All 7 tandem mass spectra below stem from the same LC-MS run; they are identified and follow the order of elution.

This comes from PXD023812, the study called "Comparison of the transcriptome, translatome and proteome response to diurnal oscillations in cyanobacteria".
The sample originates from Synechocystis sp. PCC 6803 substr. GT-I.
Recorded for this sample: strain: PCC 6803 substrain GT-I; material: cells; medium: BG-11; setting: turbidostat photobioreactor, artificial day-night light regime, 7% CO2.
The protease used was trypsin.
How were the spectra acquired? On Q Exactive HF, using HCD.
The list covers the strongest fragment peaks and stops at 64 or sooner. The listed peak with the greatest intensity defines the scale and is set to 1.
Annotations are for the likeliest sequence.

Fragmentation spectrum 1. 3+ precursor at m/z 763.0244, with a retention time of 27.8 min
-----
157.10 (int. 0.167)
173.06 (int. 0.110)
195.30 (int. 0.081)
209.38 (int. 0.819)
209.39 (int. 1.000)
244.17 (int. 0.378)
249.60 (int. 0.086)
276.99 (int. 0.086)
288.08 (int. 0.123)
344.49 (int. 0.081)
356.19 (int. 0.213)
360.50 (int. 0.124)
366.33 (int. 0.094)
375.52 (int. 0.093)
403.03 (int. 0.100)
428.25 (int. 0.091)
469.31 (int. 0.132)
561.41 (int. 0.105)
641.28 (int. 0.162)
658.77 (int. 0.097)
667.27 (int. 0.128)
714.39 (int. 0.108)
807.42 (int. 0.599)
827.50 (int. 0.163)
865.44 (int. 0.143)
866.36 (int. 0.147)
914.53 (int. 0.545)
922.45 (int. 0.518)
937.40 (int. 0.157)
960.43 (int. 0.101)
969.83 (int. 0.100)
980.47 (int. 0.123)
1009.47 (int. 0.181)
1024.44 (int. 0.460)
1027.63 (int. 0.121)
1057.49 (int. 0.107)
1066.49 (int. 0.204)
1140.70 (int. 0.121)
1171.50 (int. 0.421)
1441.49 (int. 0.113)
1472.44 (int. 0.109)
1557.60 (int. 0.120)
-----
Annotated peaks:
  157.10 b2+
  244.17 y2+
  288.08 int(DGD)
  469.31 y4+
  714.39 y13++
  807.42 y15++
  827.50 y7+
  914.53 y8+
  922.45 y17++
  1140.70 y10+
Leading candidate: GVDGDN[+0.9840]DADDGDLLSTEKPKPK
Reliability: very likely
Competing matches: -
Chemical formula: C94H151N25O41

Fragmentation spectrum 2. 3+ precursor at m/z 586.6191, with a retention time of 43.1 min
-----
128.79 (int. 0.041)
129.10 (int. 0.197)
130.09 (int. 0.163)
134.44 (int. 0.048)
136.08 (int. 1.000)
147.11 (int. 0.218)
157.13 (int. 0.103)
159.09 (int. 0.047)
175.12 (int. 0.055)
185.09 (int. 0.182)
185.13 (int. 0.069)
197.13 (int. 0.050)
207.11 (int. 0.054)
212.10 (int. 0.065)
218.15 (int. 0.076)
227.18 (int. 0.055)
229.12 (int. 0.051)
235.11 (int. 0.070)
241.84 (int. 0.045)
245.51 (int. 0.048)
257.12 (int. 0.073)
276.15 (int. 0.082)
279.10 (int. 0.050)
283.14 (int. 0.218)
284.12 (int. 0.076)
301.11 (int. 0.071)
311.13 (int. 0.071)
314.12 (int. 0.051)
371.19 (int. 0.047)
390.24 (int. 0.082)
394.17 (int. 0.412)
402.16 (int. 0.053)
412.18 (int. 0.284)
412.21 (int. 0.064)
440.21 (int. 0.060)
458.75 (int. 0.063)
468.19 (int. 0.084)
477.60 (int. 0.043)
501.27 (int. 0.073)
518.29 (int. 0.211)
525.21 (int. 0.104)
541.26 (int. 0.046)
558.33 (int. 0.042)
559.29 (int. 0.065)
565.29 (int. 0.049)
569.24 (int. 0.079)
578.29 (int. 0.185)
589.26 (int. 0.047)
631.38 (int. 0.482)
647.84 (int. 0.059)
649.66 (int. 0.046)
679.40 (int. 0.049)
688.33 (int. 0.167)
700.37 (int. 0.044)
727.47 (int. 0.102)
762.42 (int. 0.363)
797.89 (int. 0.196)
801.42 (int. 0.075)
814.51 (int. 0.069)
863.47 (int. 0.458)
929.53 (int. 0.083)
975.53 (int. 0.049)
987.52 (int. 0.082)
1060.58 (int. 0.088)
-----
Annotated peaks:
  129.10 y1-H2O+
  130.09 y1-NH3+
  136.08 immonium Y
  147.11 y1+
  276.15 y2+
  279.10 b2+
  301.11 int(N[+0.9840]GQ)
  647.84 y11++
  727.47 y6+
  797.89 y14++
  814.51 y7+
  929.53 y8+
  1060.58 y9+
Leading candidate: YN[+0.9840]GQSFMDSPLKIEK
Reliability: very likely
Competing matches: -
Chemical formula: C78H120N18O26S

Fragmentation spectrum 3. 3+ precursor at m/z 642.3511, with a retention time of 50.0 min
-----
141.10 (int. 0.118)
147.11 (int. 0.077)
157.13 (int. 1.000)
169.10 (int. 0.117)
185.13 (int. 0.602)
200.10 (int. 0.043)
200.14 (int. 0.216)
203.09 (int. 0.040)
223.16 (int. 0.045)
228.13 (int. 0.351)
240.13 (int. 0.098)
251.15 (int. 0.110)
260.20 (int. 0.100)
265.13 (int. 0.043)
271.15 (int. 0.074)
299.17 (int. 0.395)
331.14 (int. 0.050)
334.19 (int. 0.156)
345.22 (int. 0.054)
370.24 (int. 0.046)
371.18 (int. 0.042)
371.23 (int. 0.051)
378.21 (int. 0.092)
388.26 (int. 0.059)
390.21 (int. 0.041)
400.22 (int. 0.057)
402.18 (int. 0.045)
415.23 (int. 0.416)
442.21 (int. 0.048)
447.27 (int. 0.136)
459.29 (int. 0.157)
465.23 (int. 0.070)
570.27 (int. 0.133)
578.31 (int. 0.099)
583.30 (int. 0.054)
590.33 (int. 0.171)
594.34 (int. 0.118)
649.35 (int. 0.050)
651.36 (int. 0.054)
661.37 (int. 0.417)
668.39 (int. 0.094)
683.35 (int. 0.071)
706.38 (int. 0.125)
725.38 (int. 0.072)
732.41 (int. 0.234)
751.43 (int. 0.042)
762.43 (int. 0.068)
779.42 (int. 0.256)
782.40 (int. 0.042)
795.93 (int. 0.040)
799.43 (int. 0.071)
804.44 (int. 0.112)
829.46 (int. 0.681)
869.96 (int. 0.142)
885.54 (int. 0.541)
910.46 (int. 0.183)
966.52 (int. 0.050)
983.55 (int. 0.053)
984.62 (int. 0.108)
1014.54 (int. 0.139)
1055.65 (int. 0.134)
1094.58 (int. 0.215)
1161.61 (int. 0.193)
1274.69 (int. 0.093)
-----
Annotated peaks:
  141.10 int(PA-CO)
  147.11 y1+
  157.13 a2+
  169.10 int(PA)
  185.13 b2+
  200.10 int(AQ)
  203.09 int(AM)
  223.16 int(HL-CO)
  240.13 int(PAA)
  251.15 int(HL)
  260.20 y2+
  331.14 int(MAQ)
  334.19 int(PVH)
  370.24 y3-H2O+
  371.18 int(PAAM)
  371.23 y3-NH3+
  388.26 y3+
  402.18 int(AMAQ)
  415.23 y8++
  442.21 int(PAAMA)
  447.27 int(PVHL)
  459.29 y4+
  465.23 int(MPVH)
  570.27 int(PAAMAQ)
  590.33 y5+
  594.34 int(PVHLF)
  649.35 b6+
  651.36 int(PVHLFG)
  661.37 y6+
  706.38 y13++
  732.41 y7+
  762.43 b7+
  795.93 y15-NH3++
  804.44 y15++
  829.46 y8+
  869.96 y16++
  966.52 b9+
  1014.54 y10+
  1094.58 b10+
  1161.61 y11+
  1274.69 y12+
Leading candidate: AIMPVHLFGQPAAMAQIK selected as M+2
Reliability: near certain
Competing matches: -
Chemical formula: C88H143N23O21S2

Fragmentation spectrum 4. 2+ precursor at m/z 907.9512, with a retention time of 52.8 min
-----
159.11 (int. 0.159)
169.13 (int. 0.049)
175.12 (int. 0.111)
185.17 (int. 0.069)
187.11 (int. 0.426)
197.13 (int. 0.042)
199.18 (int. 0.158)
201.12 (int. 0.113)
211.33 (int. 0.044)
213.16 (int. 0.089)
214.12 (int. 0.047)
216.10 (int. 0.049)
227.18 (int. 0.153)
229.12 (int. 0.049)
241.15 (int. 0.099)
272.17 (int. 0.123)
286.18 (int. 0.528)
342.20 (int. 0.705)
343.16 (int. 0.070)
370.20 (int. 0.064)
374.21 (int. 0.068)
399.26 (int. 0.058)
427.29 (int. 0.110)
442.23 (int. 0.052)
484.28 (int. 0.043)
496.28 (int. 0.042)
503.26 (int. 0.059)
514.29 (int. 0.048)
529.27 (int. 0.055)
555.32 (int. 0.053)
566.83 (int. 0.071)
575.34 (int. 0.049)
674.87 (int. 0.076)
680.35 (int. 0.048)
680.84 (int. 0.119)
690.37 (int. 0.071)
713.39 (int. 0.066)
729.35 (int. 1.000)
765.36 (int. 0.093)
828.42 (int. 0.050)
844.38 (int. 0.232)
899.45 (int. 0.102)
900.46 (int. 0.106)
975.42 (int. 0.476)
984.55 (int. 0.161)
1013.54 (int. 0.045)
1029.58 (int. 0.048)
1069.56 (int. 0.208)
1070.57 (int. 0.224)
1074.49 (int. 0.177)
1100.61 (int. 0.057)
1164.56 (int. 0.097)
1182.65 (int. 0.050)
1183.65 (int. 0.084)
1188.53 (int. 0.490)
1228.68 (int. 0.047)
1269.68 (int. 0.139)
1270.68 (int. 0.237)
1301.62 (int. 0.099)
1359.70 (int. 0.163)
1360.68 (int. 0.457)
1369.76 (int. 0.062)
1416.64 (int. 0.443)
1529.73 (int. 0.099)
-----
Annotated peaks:
  159.11 a2+
  175.12 y1+
  185.17 int(VL-CO)
  187.11 b2+
  201.12 int(LN[+0.9840]-CO)
  213.16 int(VL)
  214.12 int(NV)
  229.12 int(LN[+0.9840])
  286.18 b3+
  342.20 int(LN[+0.9840]L)
  343.16 int(N[+0.9840]LN)
  374.21 y3+
  399.26 b4+
  442.23 int(N[+0.9840]LNV)
  496.28 b5-H2O+
  503.26 y4+
  514.29 b5+
  729.35 y6+
  765.36 y13++
  844.38 y7+
  975.42 y8+
  1074.49 y9+
  1188.53 y10+
  1301.62 y11+
  1416.64 y12+
  1529.73 y13+
Leading candidate: SVVLN[+0.9840]LNVMDPEEAQR
Reliability: near certain
Competing matches: -
Chemical formula: C76H127N21O28S

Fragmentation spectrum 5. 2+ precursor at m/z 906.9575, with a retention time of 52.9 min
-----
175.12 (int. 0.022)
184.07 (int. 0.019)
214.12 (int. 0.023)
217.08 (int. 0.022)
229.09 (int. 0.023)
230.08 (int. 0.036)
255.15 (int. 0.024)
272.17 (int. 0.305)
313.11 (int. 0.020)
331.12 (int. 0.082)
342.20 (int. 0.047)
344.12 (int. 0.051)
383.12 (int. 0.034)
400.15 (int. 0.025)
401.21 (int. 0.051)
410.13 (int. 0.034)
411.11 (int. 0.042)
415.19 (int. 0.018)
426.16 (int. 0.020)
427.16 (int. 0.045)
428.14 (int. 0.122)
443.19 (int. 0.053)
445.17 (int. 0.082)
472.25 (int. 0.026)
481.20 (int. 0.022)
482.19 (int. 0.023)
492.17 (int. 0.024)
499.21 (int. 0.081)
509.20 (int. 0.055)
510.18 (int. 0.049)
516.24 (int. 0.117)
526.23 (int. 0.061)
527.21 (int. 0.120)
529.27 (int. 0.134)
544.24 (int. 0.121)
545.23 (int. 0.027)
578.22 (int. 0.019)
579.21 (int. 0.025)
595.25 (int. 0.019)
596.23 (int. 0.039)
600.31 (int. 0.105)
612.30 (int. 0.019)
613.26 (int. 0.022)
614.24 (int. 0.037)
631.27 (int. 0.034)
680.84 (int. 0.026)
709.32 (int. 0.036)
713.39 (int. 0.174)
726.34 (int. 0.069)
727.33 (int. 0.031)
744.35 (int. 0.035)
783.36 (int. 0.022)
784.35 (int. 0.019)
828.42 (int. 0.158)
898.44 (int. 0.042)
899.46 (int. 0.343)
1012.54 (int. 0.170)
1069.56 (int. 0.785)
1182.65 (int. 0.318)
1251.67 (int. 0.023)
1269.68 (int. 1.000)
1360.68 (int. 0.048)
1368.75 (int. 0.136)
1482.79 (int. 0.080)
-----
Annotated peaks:
  175.12 y1+
  214.12 int(NV)
  217.08 b2+
  229.09 int(NN)
  230.08 int(N[+0.9840]N)
  255.15 y2-NH3+
  272.17 y2+
  313.11 b3-H2O+
  331.12 b3+
  344.12 int(N[+0.9840]NN)
  401.21 y3+
  415.19 int(NNVS)
  427.16 b4-H2O+
  428.14 b4-NH3+
  443.19 int(N[+0.9840]NNV)
  445.17 b4+
  472.25 y4+
  516.24 a5+
  526.23 b5-H2O+
  527.21 b5-NH3+
  529.27 y5+
  544.24 b5+
  600.31 y6+
  613.26 b6-H2O+
  614.24 b6-NH3+
  631.27 b6+
  713.39 y7+
  726.34 b7-H2O+
  727.33 b7-NH3+
  744.35 b7+
  783.36 b8-H2O+
  784.35 b8-NH3+
  828.42 y8+
  898.44 precursor-NH3++
  899.46 y9+
  1012.54 y10+
  1069.56 y11+
  1182.65 y12+
  1251.67 y13-H2O+
  1269.68 y13+
  1368.75 y14+
  1482.79 y15+
Leading candidate: TN[+0.9840]NNVSLGLADLAGAEPR
Reliability: very likely
Competing matches: -
Chemical formula: C75H125N23O29

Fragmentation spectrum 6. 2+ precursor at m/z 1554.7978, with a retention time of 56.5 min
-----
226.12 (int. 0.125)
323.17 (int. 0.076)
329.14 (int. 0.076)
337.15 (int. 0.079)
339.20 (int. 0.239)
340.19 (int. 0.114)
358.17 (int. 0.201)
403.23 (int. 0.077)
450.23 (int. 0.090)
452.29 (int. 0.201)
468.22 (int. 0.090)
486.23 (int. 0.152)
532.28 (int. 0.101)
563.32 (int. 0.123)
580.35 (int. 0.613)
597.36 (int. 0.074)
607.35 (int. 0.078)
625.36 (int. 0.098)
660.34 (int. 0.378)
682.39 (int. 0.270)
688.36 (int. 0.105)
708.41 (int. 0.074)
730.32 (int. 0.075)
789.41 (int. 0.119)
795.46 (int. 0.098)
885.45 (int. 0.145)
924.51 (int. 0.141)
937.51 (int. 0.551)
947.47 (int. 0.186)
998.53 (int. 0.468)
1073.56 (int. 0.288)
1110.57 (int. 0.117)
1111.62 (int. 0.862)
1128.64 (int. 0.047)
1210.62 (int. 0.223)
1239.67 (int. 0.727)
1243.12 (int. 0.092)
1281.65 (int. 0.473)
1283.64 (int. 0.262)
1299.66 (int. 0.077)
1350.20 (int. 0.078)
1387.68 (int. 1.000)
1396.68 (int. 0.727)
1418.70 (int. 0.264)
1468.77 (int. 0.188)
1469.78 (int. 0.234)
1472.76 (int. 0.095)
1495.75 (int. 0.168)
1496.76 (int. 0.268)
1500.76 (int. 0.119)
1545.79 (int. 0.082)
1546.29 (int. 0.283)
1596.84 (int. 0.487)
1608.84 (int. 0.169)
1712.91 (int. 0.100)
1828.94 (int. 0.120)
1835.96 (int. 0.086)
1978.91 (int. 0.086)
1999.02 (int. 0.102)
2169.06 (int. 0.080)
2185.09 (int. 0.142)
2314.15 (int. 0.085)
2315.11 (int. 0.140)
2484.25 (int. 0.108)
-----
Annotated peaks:
  340.19 int(PLE)
  358.17 int(TGQA)
  597.36 a6+
  607.35 b6-H2O+
  625.36 b6+
  688.36 y7+
  789.41 y8+
  795.46 b8+
  924.51 b9+
  998.53 y11-H2O+
  1073.56 y12+
  1110.57 b11+
  1210.62 y13+
  1281.65 y14+
  1387.68 b13+
  1396.68 y15+
  1472.76 a14+
  1495.75 y16+
  1496.76 y16+ iso1
  1500.76 b14+
  1545.79 precursor-H2O++
  1546.29 precursor-NH3++
  1608.84 y17+
  1712.91 b16+
  1835.96 y19+
  1999.02 y20+
  2185.09 y22+
  2314.15 y23+
  2484.25 y25+
Leading candidate: APLETLGLEGEYNILVN[+0.9840]AHGGGLTGQADAVK
Reliability: near certain
Competing matches: -
Chemical formula: C136H218N36O47

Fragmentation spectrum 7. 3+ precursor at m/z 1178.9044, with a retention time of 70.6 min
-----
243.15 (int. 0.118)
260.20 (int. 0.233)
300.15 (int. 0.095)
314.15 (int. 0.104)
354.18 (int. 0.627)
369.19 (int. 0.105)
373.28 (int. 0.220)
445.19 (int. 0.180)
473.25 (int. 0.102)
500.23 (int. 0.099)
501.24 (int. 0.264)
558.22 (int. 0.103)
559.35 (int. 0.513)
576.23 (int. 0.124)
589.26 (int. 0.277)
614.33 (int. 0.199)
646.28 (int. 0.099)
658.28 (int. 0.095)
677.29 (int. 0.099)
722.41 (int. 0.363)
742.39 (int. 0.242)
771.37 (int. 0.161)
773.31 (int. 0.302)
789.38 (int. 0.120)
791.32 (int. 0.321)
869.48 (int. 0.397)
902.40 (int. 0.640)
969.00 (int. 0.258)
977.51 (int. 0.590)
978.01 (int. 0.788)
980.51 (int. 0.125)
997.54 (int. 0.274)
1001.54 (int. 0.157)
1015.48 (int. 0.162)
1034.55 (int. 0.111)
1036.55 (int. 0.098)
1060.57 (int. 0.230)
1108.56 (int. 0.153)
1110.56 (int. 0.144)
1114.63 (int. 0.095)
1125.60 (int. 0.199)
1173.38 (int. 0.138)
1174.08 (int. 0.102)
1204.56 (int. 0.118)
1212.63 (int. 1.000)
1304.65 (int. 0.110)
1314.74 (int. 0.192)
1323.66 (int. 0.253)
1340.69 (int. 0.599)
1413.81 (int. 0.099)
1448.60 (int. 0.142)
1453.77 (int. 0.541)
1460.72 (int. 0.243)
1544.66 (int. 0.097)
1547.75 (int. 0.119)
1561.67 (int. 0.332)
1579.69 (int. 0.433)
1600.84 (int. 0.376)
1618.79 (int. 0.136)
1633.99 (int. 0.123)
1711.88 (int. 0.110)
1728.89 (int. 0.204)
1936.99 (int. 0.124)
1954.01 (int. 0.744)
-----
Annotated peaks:
  260.20 y2+
  300.15 int(GEL)
  314.15 b5+
  354.18 int(PQQ)
  373.28 y3+
  445.19 b6+
  501.24 int(PQQF)
  558.22 b7-H2O+
  559.35 y5+
  576.23 b7+
  589.26 int(PQSFE)
  614.33 int(PQQFL)
  722.41 y6+
  742.39 int(PQQFLQ)
  773.31 b10-H2O+
  791.32 b10+
  869.48 y7+
  969.00 y16-NH3++
  977.51 y16++
  978.01 y16++ iso1
  980.51 y8-NH3+
  997.54 y8+
  1108.56 y9-NH3+
  1125.60 y9+
  1212.63 y10+
  1323.66 y11-NH3+
  1340.69 y11+
  1448.60 b16-H2O+
  1453.77 y12+
  1561.67 b17-H2O+
  1579.69 b17+
  1600.84 y13+
  1728.89 y14+
  1936.99 y16-NH3+
  1954.01 y16+
Leading candidate: GGAGAMMGSAPQSFESLPQQFLQSQQFYGELLK selected as M+2
Reliability: near certain
Competing matches: -
Chemical formula: C157H238N40O49S2